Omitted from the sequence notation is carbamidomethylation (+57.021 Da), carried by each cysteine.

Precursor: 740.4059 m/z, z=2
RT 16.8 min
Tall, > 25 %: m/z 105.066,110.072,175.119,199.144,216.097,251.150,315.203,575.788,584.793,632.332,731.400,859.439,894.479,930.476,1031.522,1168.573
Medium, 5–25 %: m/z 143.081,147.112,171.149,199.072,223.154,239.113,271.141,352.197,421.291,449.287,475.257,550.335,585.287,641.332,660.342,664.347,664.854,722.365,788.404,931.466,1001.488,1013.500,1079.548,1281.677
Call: VVLHTAAQNATAQR (prob. 99%)
Calculated monoisotopic mass: 1478.7954 Da
Explained intensity: 75%
Cleavages seen: 9 of 13
From protein: Acetyltransferase, GNAT family (MXAN_2367, Q1D9T6)
Measured neutral mass: 1478.797 Da
Order taken from the database: N9-A10, T11-Q13
Fragment ions: 175.12 y1, 475.26 y4, 660.34 y6, 788.40 y7, 859.44 y8, 930.48 y9, 1031.52 y10, 1168.57 y11, 584.79 y11++, 1281.68 y12, 641.33 y12++, 199.14 b2, 449.29 b4, 550.34 b5, 575.79 y11-H2O++, 632.33 y12-H2O++, 171.15 a2, 421.29 a4, 731.40 prec-H2O++, 143.08 int(AA), 223.15 int(LH-CO), 239.11 int(HT), 251.15 int(LH), 271.14 int(AAQ), 352.20 int(LHT), 110.07 imm H

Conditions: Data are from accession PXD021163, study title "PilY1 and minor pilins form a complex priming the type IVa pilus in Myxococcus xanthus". Sampled organism(s): Myxococcus xanthus DK 1622. Recorded for this sample: strain: DK1622 derivative. Digestion: trypsin. These spectra were measured on Q Exactive.